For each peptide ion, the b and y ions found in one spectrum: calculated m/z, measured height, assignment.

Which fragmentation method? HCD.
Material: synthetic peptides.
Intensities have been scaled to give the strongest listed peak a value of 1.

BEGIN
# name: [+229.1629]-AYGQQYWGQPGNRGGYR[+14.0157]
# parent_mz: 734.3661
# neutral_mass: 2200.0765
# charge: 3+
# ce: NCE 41
(189.135,0.68) [y1], (301.207,1.00) [b1], (311.675,0.06) [y5^2], (352.198,0.02) [y2]
(368.696,0.03) [y6^2], (409.219,0.03) [y3], (445.733,0.27) [y8^2], (464.271,0.63) [b2]
(466.241,0.28) [y4], (509.762,0.03) [y9^2], (521.292,0.57) [b3], (631.313,0.07) [y11^2]
(649.351,0.82) [b4], (712.845,0.04) [y12^2], (776.874,0.02) [y13^2], (777.409,0.91) [b5]
(868.429,0.10) [b13^2], (869.414,0.04) [y15^2], (890.459,0.05) [y8], (925.450,0.02) [b15^2]
(940.473,0.27) [b6], (950.945,0.03) [y16^2], (1006.982,0.05) [b16^2], (1075.539,0.04) [y10]
(1126.552,0.02) [b7], (1183.573,0.03) [b8], (1311.632,0.03) [b9], (1408.685,0.05) [b10]
END

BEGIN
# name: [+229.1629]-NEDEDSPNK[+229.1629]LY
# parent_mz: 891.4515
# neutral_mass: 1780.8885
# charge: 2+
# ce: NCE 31
(344.213,0.15) [b1], (473.256,0.16) [b2], (588.283,0.46) [b3], (652.423,0.09) [y3]
(717.325,0.12) [b4], (744.373,0.55) [b9^2], (766.466,0.05) [y4], (800.915,0.51) [b10^2]
(832.352,1.00) [b5], (863.519,0.32) [y5], (919.384,0.25) [b6], (950.551,0.72) [y6]
(1065.578,0.08) [y7], (1130.480,0.08) [b8], (1194.620,0.20) [y8], (1309.647,0.09) [y9]
(1438.690,0.05) [y10]
END

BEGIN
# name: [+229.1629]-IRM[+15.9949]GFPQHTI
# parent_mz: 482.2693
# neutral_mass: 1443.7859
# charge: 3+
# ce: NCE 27
(132.102,0.03) [y1], (233.150,0.36) [y2], (250.181,0.02) [b2^2], (298.164,0.01) [y5^2]
(323.699,0.01) [b3^2], (370.208,0.06) [y3], (425.744,0.05) [b5^2], (474.270,0.03) [b6^2]
(538.300,1.00) [b7^2], (595.320,0.04) [y5], (606.829,0.54) [b8^2], (657.353,0.03) [b9^2]
(1075.592,0.03) [b7]
END

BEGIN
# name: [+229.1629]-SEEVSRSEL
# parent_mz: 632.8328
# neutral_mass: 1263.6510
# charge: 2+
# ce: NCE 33
(132.102,0.08) [y1], (261.145,0.04) [y2], (317.202,0.20) [b1], (348.177,0.05) [y3]
(446.245,0.31) [b2], (459.248,0.79) [b6^2], (502.764,0.19) [b7^2], (504.278,0.05) [y4]
(567.285,1.00) [b8^2], (575.287,0.73) [b3], (591.310,0.09) [y5], (674.356,0.57) [b4]
(690.378,0.31) [y6], (761.388,0.21) [b5], (819.421,0.22) [y7], (948.463,0.15) [y8]
END